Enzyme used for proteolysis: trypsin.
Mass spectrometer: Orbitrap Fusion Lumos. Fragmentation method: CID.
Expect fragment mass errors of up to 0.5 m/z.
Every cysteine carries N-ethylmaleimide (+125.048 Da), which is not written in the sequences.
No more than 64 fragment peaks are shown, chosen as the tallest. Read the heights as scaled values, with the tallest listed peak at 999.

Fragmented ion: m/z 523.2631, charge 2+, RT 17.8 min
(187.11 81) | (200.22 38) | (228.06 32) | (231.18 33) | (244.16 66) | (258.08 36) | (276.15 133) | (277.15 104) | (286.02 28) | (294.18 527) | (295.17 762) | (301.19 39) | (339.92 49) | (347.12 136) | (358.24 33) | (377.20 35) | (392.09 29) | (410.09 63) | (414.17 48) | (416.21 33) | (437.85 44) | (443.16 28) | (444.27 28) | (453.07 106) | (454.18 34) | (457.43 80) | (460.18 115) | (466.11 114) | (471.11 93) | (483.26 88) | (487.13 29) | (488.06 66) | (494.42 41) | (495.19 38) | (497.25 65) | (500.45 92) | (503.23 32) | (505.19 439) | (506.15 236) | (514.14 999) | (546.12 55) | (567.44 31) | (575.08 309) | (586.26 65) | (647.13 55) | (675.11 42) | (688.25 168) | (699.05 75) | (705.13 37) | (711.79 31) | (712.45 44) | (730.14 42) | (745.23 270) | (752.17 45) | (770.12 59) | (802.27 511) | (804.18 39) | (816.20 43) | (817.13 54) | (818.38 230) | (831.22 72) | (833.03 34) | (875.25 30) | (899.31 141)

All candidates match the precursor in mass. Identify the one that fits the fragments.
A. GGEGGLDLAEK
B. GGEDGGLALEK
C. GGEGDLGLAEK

Option A: GGEGGLDLAEK.

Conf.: 99%
Matched peaks:
276.15 → y2
347.12 → y3
460.18 → y4
575.08 → y5
688.25 → y6
745.23 → y7
802.27 → y8
466.11 → y9^2
244.16 → b3
301.19 → b4
471.11 → b6
586.26 → b7
770.12 → b9
899.31 → b10
258.08 → y2-H2O
453.07 → b6-H2O
752.17 → b9-H2O
514.14 → precursor-H2O^2
454.18 → b6-H2O+i